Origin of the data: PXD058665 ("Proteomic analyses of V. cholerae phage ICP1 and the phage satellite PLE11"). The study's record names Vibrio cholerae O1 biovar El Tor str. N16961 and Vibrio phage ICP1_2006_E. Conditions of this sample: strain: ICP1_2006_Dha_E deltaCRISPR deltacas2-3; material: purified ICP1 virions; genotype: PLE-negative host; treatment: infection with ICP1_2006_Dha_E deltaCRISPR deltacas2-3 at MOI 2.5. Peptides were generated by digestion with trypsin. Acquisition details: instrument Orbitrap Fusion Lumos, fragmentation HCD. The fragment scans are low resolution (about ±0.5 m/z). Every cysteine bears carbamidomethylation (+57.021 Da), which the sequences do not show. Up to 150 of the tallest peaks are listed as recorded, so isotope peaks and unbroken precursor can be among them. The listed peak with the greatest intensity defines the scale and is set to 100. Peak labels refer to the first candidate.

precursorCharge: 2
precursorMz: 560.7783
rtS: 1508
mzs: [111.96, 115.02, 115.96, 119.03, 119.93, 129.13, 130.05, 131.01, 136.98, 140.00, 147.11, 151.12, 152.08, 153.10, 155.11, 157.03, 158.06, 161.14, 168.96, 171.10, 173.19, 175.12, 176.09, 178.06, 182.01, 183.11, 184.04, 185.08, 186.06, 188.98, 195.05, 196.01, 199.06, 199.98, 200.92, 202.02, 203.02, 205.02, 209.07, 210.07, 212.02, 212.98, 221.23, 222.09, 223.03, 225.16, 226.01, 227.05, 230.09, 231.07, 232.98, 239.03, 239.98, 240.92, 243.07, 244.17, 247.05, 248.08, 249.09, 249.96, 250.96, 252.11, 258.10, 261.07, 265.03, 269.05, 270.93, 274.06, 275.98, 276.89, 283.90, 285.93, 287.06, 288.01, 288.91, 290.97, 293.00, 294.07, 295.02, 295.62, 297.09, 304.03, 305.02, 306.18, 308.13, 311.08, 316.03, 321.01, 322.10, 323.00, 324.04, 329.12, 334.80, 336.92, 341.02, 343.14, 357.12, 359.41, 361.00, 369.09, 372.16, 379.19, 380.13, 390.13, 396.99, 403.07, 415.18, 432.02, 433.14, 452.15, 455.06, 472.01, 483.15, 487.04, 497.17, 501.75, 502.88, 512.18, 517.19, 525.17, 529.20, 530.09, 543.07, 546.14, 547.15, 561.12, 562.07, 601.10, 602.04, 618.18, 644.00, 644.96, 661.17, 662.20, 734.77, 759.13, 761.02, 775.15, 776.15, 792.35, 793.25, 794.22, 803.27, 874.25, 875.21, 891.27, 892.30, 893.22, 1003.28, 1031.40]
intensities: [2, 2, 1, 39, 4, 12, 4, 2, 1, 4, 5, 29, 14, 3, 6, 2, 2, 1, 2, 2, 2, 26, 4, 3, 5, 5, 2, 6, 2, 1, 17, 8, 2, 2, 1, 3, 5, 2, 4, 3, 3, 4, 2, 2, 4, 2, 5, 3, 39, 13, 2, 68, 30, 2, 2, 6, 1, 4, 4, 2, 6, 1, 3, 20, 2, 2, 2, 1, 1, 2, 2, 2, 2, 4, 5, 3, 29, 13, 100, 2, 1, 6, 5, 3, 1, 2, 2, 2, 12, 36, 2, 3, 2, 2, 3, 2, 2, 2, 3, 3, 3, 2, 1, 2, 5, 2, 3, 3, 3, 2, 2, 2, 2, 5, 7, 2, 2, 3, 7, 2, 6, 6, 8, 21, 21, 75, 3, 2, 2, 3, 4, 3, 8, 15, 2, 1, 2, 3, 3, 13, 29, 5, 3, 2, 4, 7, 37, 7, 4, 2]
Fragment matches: y1 175.12 | a2 202.02 | b2-H2O 212.02 | b2-NH3 212.98 | b2 230.09 | y2 304.03 | b3-H2O 311.08 | y5-H2O++ 322.10 | b3 329.12 | y4 546.14 | y6 792.35
First choice: TQVMDNKER, 0.99
Modifications: none | Formula: C44H77N15O17S | Intensity explained: 12% | Protein: Uncharacterized protein ORF85 (ORF85, F1D1A7) | Protein positions: 308-316 | Neutral mass: 1119.542 Da